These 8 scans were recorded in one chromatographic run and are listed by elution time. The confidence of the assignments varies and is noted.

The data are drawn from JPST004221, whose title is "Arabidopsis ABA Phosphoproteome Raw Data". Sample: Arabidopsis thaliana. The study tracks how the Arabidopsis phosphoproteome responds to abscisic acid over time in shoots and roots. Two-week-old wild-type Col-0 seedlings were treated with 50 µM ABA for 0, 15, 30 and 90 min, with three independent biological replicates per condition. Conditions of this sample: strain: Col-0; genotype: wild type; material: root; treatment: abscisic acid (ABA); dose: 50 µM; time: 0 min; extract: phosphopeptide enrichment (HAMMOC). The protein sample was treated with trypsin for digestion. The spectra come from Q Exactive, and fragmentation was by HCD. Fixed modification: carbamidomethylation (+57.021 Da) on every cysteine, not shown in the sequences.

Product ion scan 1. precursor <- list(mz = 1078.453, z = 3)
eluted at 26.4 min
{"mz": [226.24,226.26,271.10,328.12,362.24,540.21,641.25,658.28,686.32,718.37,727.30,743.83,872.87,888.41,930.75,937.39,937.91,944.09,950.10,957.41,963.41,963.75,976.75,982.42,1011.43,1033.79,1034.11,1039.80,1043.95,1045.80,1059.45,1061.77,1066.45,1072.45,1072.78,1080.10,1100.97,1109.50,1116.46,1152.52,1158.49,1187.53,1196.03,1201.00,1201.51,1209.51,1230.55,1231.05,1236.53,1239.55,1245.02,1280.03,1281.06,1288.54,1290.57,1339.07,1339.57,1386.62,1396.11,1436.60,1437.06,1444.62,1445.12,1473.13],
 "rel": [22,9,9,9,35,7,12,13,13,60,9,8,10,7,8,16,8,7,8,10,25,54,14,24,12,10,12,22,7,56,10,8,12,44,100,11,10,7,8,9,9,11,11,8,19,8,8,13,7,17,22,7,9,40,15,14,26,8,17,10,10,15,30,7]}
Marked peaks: y3 = 362.24, y7 = 718.37, y10 = 1059.45, y11 = 1116.46, y13++ = 686.32, y14++ = 743.83, y16++ = 872.87, y17++ = 937.39, y19++ = 1043.95, y20++ = 1100.97, y22++ = 1201.51, y23++ = 1245.02, y24++ = 1288.54, y25++ = 1339.07, y27++ = 1444.62, y28++ = 1473.13, y29+++ = 1011.43, b8 = 658.28, y17-H3PO4++ = 888.41, y22-H3PO4++ = 1152.52, y23-H3PO4++ = 1196.03, y23-NH3++ = 1236.53, y24-H3PO4++ = 1239.55, y24-NH3++ = 1280.03, b4-H2O = 271.10, b5-H2O = 328.12, b7-NH3 = 540.21, b8-NH3 = 641.25, b9-H2O = 727.30, b25-H3PO4++ = 1209.51, p-H3PO4+++ = 1045.80, p-H2O+++ = 1072.45, p-NH3+++ = 1072.78, y25++ M+1 = 1339.57, y27++ M+1 = 1445.12
First choice: GGSSGPNTSSSNNNVEEEDRVGSSS(+79.97)PGSDSKK, medium; GGSSGPNTSSSNNNVEEEDRVGSS(+79.97)SPGSDSKK, very low; GGSSGPNTSSSNNNVEEEDRVGS(+79.97)SSPGSDSKK, very low
The fragments leave the site open.

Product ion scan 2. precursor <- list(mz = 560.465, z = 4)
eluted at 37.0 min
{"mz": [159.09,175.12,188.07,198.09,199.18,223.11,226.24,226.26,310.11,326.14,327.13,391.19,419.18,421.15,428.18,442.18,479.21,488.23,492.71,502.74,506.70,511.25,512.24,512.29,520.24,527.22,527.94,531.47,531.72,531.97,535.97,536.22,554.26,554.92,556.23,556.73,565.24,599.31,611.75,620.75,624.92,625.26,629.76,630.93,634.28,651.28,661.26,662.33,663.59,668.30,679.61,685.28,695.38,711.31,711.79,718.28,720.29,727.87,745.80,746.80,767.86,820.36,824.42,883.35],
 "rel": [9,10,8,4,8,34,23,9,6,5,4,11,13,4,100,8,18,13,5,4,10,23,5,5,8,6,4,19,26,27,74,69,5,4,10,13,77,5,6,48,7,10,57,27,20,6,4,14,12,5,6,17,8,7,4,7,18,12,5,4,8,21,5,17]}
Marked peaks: y1 = 175.12, y3 = 391.19, y4 = 520.24, y5 = 634.28, y6 = 820.36, y7++ = 479.21, y9++ = 565.24, y10++ = 629.76, y15+++ = 663.59, b5 = 651.28, b5++ = 326.14, y9-H2O++ = 556.23, y10-H2O++ = 620.75, y12-H3PO4++ = 745.80, b6-H3PO4 = 720.29, b7-H3PO4 = 883.35, b7-H3PO4++ = 442.18, b8-H3PO4++ = 506.70, b11-H3PO4++ = 661.26, a2 = 223.11, p-H3PO4++++ = 535.97, GDH internal = 310.11, immonium W = 159.09, p-H3PO4++++ M+1 = 536.22, y9-H2O++ M+1 = 556.73
First choice: SYREDS(+79.97)YEGDHWNESER, fairly high
Intensity explained: 55%

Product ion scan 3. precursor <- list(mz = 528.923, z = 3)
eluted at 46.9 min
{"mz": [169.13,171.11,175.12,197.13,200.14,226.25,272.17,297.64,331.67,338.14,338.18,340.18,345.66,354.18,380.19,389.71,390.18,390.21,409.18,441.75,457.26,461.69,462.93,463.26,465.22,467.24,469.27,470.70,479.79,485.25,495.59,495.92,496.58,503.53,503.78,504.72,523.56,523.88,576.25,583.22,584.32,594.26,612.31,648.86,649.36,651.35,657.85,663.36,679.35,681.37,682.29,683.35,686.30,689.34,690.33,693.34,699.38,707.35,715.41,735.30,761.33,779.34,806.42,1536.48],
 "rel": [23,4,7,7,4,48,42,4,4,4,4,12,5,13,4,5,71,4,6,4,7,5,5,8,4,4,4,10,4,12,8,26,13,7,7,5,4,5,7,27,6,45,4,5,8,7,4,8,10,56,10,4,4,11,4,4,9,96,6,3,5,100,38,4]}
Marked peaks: y1 = 175.12, y2 = 272.17, y5 = 583.22, y6 = 682.29, y7 = 779.34, y7++ = 390.18, b3 = 338.14, b4 = 409.18, b6 = 594.26, b6++ = 297.64, b7 = 707.35, b7++ = 354.18, b8 = 806.42, y5-H3PO4 = 485.25, y6-H3PO4 = 584.32, y7-H3PO4 = 681.37, y7-H2O = 761.33, b6-H2O = 576.25, b7-H2O = 689.34, b7-NH3 = 690.33, b7-NH3++ = 345.66, a7 = 679.35, VP-CO internal = 169.13, VP internal = 197.13
First choice: EAHAGQLVPVGSS(+79.97)PR, medium; EAHAGQLVPVGS(+79.97)SPR, very low
The fragments leave the site open.

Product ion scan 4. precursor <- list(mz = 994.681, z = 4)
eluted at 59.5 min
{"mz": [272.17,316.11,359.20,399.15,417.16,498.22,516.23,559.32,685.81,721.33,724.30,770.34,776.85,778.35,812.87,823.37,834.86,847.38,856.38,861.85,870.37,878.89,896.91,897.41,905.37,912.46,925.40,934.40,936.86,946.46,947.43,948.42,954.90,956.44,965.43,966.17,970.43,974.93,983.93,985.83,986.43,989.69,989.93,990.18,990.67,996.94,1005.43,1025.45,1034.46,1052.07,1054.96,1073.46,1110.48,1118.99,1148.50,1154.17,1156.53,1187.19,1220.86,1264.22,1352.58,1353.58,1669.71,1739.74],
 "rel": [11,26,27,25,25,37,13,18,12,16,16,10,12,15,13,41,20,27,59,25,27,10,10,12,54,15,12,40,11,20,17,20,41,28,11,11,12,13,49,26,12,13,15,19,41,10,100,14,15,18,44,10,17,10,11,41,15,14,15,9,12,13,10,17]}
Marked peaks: y2 = 272.17, y3 = 359.20, y5 = 559.32, y8 = 912.46, y10 = 1156.53, y12++ = 685.81, y13++ = 721.33, y14++ = 778.35, y15++ = 861.85, y16++ = 905.37, y17++ = 954.90, y18++ = 1005.43, y19++ = 1054.96, y20++ = 1118.99, y29+++ = 1073.46, y31+++ = 1154.17, y32+++ = 1187.19, y33+++ = 1220.86, b3 = 316.11, b4 = 417.16, b5 = 516.23, b14++ = 770.34, b15++ = 834.86, b16 = 1739.74, b16++ = 870.37, b17++ = 934.40, b18++ = 983.93, b19++ = 1034.46, y12-NH3 = 1353.58, y15-H3PO4++ = 812.87, y16-H3PO4++ = 856.38, y18-H3PO4++ = 956.44, y20-NH3++ = 1110.48, b4-H2O = 399.15, b5-H2O = 498.22, b17-H2O++ = 925.40, b18-H2O++ = 974.93, b19-H2O++ = 1025.45, p-H2O++++ = 990.18
First choice: DAETVNQTSHPTEEEAQVTVSS(+79.97)NADVEDSHETVSPR, high
Intensity explained: 70%

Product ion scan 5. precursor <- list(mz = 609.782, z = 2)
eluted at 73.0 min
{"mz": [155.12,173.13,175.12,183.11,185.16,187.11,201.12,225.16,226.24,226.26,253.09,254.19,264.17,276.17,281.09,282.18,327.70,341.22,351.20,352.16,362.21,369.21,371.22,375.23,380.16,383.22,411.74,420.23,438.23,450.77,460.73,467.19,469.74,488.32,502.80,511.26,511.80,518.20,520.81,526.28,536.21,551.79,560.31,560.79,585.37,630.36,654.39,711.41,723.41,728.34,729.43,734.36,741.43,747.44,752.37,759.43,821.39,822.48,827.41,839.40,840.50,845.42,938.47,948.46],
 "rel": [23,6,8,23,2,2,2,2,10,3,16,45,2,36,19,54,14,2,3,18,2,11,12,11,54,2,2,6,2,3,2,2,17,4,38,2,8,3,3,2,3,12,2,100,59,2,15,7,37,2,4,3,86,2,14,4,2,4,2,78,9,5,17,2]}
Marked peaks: y1 = 175.12, y2 = 276.17, y3 = 375.23, y4 = 488.32, y5 = 585.37, y6 = 752.37, y7 = 839.40, y8 = 938.47, y8++ = 469.74, y9++ = 526.28, b2 = 281.09, b3 = 380.16, b4 = 467.19, y6-H3PO4 = 654.39, y6-H2O = 734.36, y6-H3PO4++ = 327.70, y7-H3PO4 = 741.43, y7-H2O = 821.39, y7-H3PO4++ = 371.22, y8-H3PO4 = 840.50, y8-H2O++ = 460.73, b2-H3PO4 = 183.11, b3-H3PO4 = 282.18, b4-H3PO4 = 369.21, b5-H3PO4 = 536.21, b8-H3PO4 = 845.42, a2 = 253.09, a3 = 352.16, p-H3PO4++ = 560.79, VT-CO internal = 173.13, VS internal = 187.11, VT internal = 201.12
First choice: S(+79.97)LVSS(+79.97)PLVTR, high
Intensity explained: 75%

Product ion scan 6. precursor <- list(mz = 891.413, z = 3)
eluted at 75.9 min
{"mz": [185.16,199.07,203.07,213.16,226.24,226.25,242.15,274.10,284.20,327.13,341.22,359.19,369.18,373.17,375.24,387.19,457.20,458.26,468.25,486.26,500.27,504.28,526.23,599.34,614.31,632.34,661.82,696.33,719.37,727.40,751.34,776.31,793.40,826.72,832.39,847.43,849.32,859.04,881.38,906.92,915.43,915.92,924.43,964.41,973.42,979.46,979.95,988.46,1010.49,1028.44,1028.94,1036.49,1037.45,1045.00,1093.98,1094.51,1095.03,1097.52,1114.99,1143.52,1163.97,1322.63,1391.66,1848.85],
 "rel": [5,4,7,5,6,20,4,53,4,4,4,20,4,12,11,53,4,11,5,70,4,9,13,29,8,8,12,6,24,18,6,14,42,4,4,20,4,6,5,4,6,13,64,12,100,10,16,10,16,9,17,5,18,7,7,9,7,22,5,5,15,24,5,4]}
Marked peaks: y3 = 375.24, y4 = 504.28, y5 = 632.34, y6 = 719.37, y7 = 847.43, y8 = 1010.49, y9 = 1097.52, y11 = 1322.63, y11++ = 661.82, y15++ = 881.38, y17++ = 973.42, y18++ = 1037.45, y19++ = 1093.98, y20++ = 1143.52, b2 = 203.07, b3 = 274.10, b4 = 387.19, b5 = 486.26, b6 = 599.34, b7 = 727.40, y12-H3PO4 = 1391.66, y12-H3PO4++ = 696.33, y15-H3PO4++ = 832.39, y17-H3PO4++ = 924.43, y17-H2O++ = 964.41, y18-H3PO4++ = 988.46, y18-H2O++ = 1028.44, y18-NH3++ = 1028.94, y19-H3PO4++ = 1045.00, b4-H2O = 369.18, b5-H2O = 468.25, a4 = 359.19, a5 = 458.26, IV-CO internal = 185.16, IV internal = 213.16, IQ internal = 242.15, AIV internal = 284.20, VIQ internal = 341.22, PSGSQ internal = 457.20
First choice: SDAIVIQPSGSQS(+79.97)PQSYQSQESLR, fairly high
Intensity explained: 75%

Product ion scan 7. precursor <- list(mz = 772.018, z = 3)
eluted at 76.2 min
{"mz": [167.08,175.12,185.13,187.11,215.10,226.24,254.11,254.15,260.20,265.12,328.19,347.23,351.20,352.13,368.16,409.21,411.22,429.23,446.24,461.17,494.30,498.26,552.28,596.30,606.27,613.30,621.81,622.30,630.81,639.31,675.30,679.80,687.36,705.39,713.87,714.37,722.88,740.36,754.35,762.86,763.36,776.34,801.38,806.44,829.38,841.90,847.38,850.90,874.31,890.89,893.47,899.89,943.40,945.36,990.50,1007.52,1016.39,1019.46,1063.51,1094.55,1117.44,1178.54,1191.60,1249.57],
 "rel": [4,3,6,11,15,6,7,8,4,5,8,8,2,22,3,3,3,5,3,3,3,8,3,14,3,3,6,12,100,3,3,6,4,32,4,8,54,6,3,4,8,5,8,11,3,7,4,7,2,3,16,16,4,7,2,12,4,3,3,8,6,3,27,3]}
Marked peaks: y5 = 606.27, y8 = 945.36, y9 = 1016.39, y10 = 1117.44, y17++ = 899.89, y18++ = 943.40, b2 = 215.10, b3 = 328.19, b4 = 429.23, y6-H3PO4 = 675.30, y7-H3PO4 = 776.34, y8-H3PO4 = 847.38, y10-H3PO4 = 1019.46, y17-H3PO4++ = 850.90, y17-H2O++ = 890.89, b4-H2O = 411.22, b5-H2O = 498.26, a2 = 187.11, PPVD internal = 409.21
First choice: DVLTSPPVDSSVTAATS(+79.97)SENEK, medium; DVLTSPPVDSSVTAAT(+79.97)SSENEK, very low; DVLTSPPVDSSVTAATSS(+79.97)ENEK, very low
The fragments leave the site open.
Likely interfering peptide: EYADYVFTEYGGK [z=2] - y7 = 801.38, y9 = 1063.51, y10 = 1178.54, y11 = 1249.57

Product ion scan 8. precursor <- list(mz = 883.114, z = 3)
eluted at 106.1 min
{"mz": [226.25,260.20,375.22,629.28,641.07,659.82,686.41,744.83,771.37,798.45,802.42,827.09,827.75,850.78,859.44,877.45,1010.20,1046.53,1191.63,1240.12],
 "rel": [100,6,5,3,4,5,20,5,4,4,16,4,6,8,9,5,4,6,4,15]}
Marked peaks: y2 = 260.20, y3 = 375.22, y6 = 686.41, y15++ = 802.42, y23++ = 1240.12, y24+++ = 859.44
First choice: APPATLTS(+79.97)PKPPSSSDFSIPTIDLK, low; APPATLT(+79.97)SPKPPSSSDFSIPTIDLK, very low; APPAT(+79.97)LTSPKPPSSSDFSIPTIDLK, very low
The fragments leave the site open.